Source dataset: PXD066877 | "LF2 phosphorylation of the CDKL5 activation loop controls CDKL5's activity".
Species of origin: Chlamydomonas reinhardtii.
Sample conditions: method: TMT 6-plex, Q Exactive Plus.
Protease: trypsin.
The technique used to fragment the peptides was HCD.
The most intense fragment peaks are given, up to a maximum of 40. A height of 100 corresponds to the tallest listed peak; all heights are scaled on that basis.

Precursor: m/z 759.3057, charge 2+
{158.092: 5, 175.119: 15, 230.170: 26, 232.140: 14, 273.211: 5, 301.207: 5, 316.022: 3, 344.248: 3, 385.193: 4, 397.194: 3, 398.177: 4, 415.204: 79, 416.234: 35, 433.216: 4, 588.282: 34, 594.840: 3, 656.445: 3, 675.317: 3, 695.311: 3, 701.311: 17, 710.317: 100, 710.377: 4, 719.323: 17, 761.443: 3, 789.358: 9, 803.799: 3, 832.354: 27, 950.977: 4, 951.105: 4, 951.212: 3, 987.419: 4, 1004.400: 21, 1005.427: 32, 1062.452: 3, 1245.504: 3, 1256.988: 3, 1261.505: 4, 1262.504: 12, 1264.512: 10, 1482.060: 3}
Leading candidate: [TMT6plex]-ADGDSGGTDGGS[Phospho]GR (99%)
PTMs: a TMT 6/10/11-plex tag on the N-terminus and phosphorylation on S12
Monoisotopic mass: 1516.5994 Da
Precursor mass error: -1.7 ppm
Bond coverage: 9 of 13
Protein match: RING-type domain-containing protein (CHLRE_02g105800v5, A0A2K3E2M8)
Location: 640-653
Species: Chlamydomonas reinhardtii
Observed mass: 1516.597 Da
Assignments: p-H3PO4²⁺ at 710.317, y5-H3PO4 at 415.204, b2 at 416.234, b4 at 588.282, b9 at 1005.427, y10-H3PO4 at 832.354, intact tag at 230.170, y12-H3PO4 at 1004.400, y1 at 175.119, y2 at 232.140, b7 at 789.358, y1-NH3 at 158.092, a1 at 273.211, b1 at 301.207, b9-H2O at 987.419, b10 at 1062.452, b5 at 675.317